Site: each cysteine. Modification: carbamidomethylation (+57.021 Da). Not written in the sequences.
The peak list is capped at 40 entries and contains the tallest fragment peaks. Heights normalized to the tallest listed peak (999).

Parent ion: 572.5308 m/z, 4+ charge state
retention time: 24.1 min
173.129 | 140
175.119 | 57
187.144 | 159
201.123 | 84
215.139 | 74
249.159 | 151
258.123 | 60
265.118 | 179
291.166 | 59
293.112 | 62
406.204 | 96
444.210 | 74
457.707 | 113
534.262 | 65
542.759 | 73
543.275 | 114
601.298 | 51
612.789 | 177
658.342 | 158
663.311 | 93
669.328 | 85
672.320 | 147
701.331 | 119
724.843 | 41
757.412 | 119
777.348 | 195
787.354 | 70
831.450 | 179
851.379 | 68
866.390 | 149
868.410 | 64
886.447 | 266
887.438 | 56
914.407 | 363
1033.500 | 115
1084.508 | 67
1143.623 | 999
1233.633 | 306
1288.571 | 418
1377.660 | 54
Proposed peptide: TLKEGEVEIGM(+15.99)GIHNEQGSSR
Chance of being right: 99%
Theoretical neutral mass: 2286.0910 Da
Explained intensity: 45%
Bonds covered: 12 of 20
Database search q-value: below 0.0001
Protein match: Dihydroxyacetone kinase (SMACR_02626, A0A8S9A4M4)
Position in protein: 237-257
Taxon: Sordaria macrospora
Precursor neutral mass: 2286.094 Da
Explained peaks: 175.119 [y_1], 187.144 [a_2], 215.139 [b_2], 406.204 [y_4], 444.210 [internal KEGE], 457.707 [y_8^2], 534.262 [y_5], 542.759 [y_10^2], 658.342 [b_6], 663.311 [y_6], 669.328 [y_13-CH4SO^2], 701.331 [y_13^2], 757.412 [b_7], 777.348 [y_7], 868.410 [b_16-H2O^2], 886.447 [b_8], 914.407 [y_8], 1084.508 [y_10], 1288.571 [y_12]

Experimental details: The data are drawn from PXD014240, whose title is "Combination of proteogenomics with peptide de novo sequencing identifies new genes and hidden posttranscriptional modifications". The sample derives from Sordaria macrospora. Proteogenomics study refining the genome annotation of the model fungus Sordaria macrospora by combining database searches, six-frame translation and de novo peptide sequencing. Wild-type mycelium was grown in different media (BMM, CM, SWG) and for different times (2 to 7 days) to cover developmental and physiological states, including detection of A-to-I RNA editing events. The sample: strain: R19027 (wild type); genotype: wild type; genome: PRJNA391581; material: mycelium; time: 7 days; medium: BMM liquid medium; method: trypsin digestion, pH 8. The digestion used trypsin.